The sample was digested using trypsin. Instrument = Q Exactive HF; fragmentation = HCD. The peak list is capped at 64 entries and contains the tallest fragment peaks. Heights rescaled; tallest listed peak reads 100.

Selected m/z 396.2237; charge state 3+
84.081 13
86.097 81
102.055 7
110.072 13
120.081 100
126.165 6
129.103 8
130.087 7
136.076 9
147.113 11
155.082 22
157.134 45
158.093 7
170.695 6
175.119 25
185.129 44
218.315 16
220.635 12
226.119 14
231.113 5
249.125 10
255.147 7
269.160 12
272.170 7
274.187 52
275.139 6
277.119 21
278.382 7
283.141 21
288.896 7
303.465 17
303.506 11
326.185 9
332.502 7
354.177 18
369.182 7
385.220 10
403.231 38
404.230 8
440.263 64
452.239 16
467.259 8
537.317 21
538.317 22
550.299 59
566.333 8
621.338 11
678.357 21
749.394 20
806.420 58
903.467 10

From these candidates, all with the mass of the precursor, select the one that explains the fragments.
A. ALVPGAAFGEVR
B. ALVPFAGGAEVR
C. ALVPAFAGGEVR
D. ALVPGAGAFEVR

The answer is D. Matched b and y ion counts: 9 for A, 7 for B, 7 for C and 12 for D.

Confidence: near certain
Assignments:
imm(L/I): 86.097
imm(E): 102.055
imm(F): 120.081
int PG: 155.082
a2: 157.134
y1-NH3: 158.093
y1: 175.119
b2: 185.129
int PGA: 226.119
int FE-CO: 249.125
y2: 274.187
int FE: 277.119
int PGAG: 283.141
int PGAGA: 354.177
y3-H2O: 385.220
y3: 403.231
y9(2+): 452.239
y4: 550.299
b7: 566.333
y5: 621.338
y6: 678.357
y7: 749.394
y8: 806.420
y9: 903.467